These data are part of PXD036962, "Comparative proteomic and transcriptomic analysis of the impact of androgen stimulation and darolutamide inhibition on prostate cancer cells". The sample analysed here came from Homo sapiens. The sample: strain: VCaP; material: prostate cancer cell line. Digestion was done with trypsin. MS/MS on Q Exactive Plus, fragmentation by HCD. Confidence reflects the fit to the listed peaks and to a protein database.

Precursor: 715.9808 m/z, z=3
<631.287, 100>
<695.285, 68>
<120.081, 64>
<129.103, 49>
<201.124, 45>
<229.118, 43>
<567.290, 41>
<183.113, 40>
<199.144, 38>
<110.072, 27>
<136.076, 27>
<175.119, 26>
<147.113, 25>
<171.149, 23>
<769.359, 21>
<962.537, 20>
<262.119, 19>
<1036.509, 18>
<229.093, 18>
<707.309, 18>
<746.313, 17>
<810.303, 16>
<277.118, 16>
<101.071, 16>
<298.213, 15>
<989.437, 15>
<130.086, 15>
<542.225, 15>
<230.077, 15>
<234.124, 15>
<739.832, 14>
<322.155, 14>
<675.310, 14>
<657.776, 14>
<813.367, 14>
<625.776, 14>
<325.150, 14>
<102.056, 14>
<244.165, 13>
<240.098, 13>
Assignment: LDNNFEVNFDKDPM[+15.9949]EM[+15.9949]R, probability 90%
Chemical formula: C90H136N24O33S2 | Calculated mass: 2144.9143 Da | Precursor mass error: +2.9 ppm | Matched intensity: 47% | Backbone bonds with an ion: 6 of 16 | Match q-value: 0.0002 | From protein: Intermembrane lipid transfer protein VPS13C (VPS13C, Q709C8) | Residues: 3156-3172 | Species: Homo sapiens | Observed mass: 2144.921 Da
Peaks accounted for:
<631.287, 100> y5-64
<695.285, 68> y5
<120.081, 64> immonium F
<129.103, 49> none
<201.124, 45> a2
<229.118, 43> b2
<567.290, 41> none
<183.113, 40> none
<199.144, 38> none
<110.072, 27> none
<136.076, 27> none
<175.119, 26> y1
<147.113, 25> none
<171.149, 23> none
<769.359, 21> none
<962.537, 20> none
<262.119, 19> none
<1036.509, 18> none
<229.093, 18> none
<707.309, 18> y11^2
<746.313, 17> y6-64
<810.303, 16> none
<277.118, 16> none
<101.071, 16> none
<298.213, 15> none
<989.437, 15> y8-64
<130.086, 15> none
<542.225, 15> none
<230.077, 15> none
<234.124, 15> none
<739.832, 14> none
<322.155, 14> y2
<675.310, 14> y11-64^2
<657.776, 14> y10^2
<813.367, 14> none
<625.776, 14> y10-64^2
<325.150, 14> b3-18
<102.056, 14> immonium E
<244.165, 13> none
<240.098, 13> none